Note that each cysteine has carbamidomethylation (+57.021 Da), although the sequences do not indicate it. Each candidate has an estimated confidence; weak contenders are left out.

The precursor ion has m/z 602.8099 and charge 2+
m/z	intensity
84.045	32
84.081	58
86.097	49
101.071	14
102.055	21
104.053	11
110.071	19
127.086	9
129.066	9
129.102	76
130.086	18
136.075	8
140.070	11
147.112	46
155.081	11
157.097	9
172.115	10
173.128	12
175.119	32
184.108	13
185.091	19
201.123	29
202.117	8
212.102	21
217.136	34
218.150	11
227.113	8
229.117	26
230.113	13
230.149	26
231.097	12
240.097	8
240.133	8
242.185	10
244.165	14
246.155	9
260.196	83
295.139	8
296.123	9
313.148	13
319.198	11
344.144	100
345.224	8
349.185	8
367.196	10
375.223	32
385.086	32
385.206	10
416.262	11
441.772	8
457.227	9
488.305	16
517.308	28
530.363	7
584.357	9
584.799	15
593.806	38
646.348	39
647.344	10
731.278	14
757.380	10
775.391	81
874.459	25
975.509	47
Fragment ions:
  175.119 y(1)
  246.155 y(2)
  345.224 y(3)
  416.262 y(4)
  517.308 y(5)
  646.348 y(6)
  775.391 y(7)
  874.459 y(8)
  975.509 y(9)
  230.113 b(2)
  757.380 y(7)-18
  212.102 b(2)-18
  313.148 b(3)-18
  101.071 a(1)
  202.117 a(2)
  593.806 parent-18^2
  84.045 immonium E-18
  102.055 immonium E
Possible identities:
#1 QTTVEETAVAR | very high
Mods: none
Molecular formula: C49H85N15O20
Mass error: -3.6 ppm
Backbone bonds with an ion: 9 of 10
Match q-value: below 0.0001
Order not fixed by the main ion series: Q1-T2

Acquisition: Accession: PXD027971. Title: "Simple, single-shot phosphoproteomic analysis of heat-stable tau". The study covers Macaca mulatta and Rattus norvegicus. Digestion of the proteins employed trypsin. Recorded on Q Exactive.